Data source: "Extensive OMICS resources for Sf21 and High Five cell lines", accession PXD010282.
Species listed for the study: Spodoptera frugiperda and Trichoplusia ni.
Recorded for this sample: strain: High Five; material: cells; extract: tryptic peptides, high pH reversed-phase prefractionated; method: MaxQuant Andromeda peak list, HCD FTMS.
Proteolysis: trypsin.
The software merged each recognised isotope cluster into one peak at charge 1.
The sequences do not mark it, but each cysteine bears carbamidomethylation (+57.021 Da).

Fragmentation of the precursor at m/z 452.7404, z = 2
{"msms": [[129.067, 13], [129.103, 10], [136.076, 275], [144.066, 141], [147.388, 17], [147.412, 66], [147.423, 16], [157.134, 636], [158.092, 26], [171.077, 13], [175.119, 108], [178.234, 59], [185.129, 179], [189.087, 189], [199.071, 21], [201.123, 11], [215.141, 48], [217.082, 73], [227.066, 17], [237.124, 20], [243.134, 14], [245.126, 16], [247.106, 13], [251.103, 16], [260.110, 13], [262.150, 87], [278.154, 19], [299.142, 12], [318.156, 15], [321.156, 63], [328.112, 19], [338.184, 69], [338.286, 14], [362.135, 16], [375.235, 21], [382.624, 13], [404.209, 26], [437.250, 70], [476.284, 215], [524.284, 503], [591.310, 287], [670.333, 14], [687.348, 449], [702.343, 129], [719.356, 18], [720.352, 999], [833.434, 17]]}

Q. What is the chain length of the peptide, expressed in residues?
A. 8 residues in total.

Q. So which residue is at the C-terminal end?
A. Arginine (R).

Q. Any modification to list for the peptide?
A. No, none.

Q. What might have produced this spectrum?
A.
1. ALEDTISR (99%)

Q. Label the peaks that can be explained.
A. 720.352 is y6, 157.134 is a2, 591.310 is y5, 476.284 is y4, 189.087 is DT-CO internal, 185.129 is b2, 702.343 is y6-H2O, 175.119 is y1, 262.150 is y2, 217.082 is DT internal, 215.141 is TI internal, 158.092 is y1-NH3, 199.071 is DT-H2O internal, 375.235 is y3, 833.434 is y7, 245.126 is y2-NH3, 243.134 is LE internal, 201.123 is IS internal

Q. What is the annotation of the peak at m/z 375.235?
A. m/z: 375.235 | Ion: y3 | Description: the last 3 residues (ISR), charge 1+

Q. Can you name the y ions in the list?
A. y1, y2, y3, y4, y5, y6 and y7.

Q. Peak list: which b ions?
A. b2.

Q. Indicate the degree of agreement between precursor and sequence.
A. The error is +0.1 ppm relative to the theoretical m/z of 452.7404.